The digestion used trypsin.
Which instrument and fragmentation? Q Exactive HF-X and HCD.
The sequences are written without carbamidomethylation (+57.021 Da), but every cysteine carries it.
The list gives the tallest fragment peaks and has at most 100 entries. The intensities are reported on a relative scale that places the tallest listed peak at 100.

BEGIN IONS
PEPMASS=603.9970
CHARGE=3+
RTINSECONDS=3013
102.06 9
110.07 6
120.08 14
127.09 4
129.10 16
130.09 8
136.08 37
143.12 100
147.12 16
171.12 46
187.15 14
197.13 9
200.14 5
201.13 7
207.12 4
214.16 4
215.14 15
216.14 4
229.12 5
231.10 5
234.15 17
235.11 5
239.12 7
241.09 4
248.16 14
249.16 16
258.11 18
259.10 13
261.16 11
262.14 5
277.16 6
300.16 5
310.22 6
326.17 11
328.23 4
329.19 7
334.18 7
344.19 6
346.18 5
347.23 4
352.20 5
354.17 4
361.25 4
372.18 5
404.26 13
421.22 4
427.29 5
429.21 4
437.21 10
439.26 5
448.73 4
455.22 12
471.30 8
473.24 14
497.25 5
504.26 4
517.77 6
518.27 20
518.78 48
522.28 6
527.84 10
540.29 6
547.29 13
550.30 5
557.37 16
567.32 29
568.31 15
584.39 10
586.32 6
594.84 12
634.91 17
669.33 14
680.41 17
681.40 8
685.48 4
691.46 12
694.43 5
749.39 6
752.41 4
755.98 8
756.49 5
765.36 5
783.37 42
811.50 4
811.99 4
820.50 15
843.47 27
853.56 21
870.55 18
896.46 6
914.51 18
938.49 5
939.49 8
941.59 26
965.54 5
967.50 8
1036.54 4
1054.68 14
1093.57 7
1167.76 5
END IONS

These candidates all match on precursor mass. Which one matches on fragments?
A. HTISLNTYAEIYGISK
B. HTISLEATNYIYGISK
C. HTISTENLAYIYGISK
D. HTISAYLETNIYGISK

Option C: HTISTENLAYIYGISK.

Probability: 90%
Fragment assignments: Imm-E 102.06, Imm-H 110.07, y1-H2O 129.10, y1-NH3 130.09, Imm-Y 136.08, y1 147.12, y2-H2O 216.14, y2 234.15, b2 239.12, internal-IYG 334.18, y3 347.23, b3 352.20, y4 404.26, internal-YGIS 421.22, b8^2 448.73, internal-YIYG 497.25, b5-H2O 522.28, b5 540.29, y5-NH3 550.30, y5 567.32, b6 669.33, y6 680.41, b7-H2O 765.36, b7 783.37, y7 843.47, b8 896.46, y8 914.51, b9 967.50
Likely interfering peptide: AVEELTLIAGQKPVITK, 3+, precursor 604.04. Ions: b2 171.12, y2 248.16, b3 300.16, y3 361.25, b4 429.21, y5 557.37, y6 685.48, y8 870.55, y9 941.59, y10 1054.68, y11 1167.76